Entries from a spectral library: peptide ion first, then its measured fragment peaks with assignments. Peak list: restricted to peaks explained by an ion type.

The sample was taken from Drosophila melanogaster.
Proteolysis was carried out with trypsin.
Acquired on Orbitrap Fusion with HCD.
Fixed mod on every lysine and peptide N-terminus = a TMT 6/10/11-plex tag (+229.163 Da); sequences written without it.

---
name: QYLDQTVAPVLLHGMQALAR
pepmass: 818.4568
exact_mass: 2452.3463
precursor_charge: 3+
mz: [136.075, 169.096, 169.133, 175.119, 195.087, 197.128, 229.118, 230.170, 244.092, 251.150, 268.165, 308.171, 310.212, 330.233, 358.228, 388.164, 423.296, 430.276, 442.231, 493.296, 521.291, 558.334, 606.379, 634.375, 689.375, 746.396, 749.401, 849.465, 866.428, 877.460, 883.456, 950.513, 960.497, 978.508, 996.539, 1049.579, 1059.563, 1077.576, 1109.622, 1148.612, 1208.692, 1209.692, 1305.743, 1306.747, 1376.779, 1377.785]
rel_int: [6, 6, 26, 22, 8, 33, 5, 32, 13, 11, 10, 5, 28, 10, 31, 7, 5, 9, 29, 6, 47, 7, 6, 55, 13, 100, 93, 8, 9, 53, 88, 8, 39, 62, 44, 5, 12, 26, 28, 46, 10, 14, 57, 59, 21, 22]
annotation: ["Imm-Y", "AP internal", "PV-CO internal", "y1", "HG internal", "PV internal", "LD internal", "whole tag", "DQ internal", "LH internal", "VAP internal", "LHG internal", "PVL internal", "a1", "b1", "GMQA internal", "PVLL internal", "y4", "y8^2", "a2", "b2", "y5", "a3", "b3", "y6", "y7", "b4", "a5", "y8-NH3", "b5", "y8", "a6", "b6-H2O", "b6", "y9", "a7", "b7-H2O", "b7", "y10", "b8", "y11", "y11 M+1", "y12", "y12 M+1", "y13", "y13 M+1"]
Match confidence: confident

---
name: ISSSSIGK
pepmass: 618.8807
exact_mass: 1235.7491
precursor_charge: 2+
mz: [230.170, 315.259, 343.254, 376.275, 402.291, 412.276, 430.286, 433.297, 489.323, 499.308, 517.318, 546.381, 576.355, 586.340, 604.351, 609.877, 633.413, 663.388, 673.372, 691.383, 720.446, 776.472, 786.456, 804.467, 807.478, 861.489, 876.500, 894.510]
rel_int: [100, 35, 37, 13, 3, 1, 16, 40, 5, 2, 10, 13, 5, 3, 12, 12, 15, 6, 6, 26, 14, 7, 5, 14, 17, 8, 4, 59]
annotation: ["whole tag", "a1", "b1", "y1", "a2", "b2-H2O", "b2", "y2", "a3", "b3-H2O", "b3", "y3", "a4", "b4-H2O", "b4", "prec-H2O^2", "y4", "a5", "b5-H2O", "b5", "y5", "a6", "b6-H2O", "b6", "y6", "b7", "y7-H2O", "y7"]
Match confidence: confident